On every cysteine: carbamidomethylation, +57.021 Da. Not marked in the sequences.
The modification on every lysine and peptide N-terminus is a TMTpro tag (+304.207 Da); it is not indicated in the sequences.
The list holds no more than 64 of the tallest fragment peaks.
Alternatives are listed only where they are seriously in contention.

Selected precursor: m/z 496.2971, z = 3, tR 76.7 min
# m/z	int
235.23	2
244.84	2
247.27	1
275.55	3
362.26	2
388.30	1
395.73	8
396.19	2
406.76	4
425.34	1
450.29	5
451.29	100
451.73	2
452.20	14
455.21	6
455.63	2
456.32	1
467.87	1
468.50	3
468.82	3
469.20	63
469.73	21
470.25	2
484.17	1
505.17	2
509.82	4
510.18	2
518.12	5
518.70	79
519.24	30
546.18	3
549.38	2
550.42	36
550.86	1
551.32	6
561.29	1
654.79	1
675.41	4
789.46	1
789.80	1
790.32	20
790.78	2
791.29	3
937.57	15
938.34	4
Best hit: GALEDFVK, almost certain, 99%
Modified residues: only the fixed ones; Calculated mass: 1485.8688 Da; Error: +0.4 ppm; Share of listed intensity explained: 71%; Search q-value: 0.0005; Species: Streptomyces formicae; Precursor neutral mass: 1485.869 Da
Labelled peaks:
* 362.26 = b1+
* 395.73 = b5++
* 406.76 = y4++
* 451.29 = y1+
* 469.20 = b6++
* 509.82 = b7-H2O++
* 518.70 = b7++
* 546.18 = b3+
* 550.42 = y2+
* 675.41 = b4+
* 790.32 = b5+
* 937.57 = b6+

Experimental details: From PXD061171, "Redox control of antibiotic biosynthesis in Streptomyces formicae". The sample comes from Streptomyces formicae. Conditions of this sample: material: whole-cell biomass; medium: SFM agar; time: 5 days growth. Protease used: trypsin. Fragmentation by CID; spectra measured on Orbitrap Eclipse. Fragment tolerance: 0.5 m/z.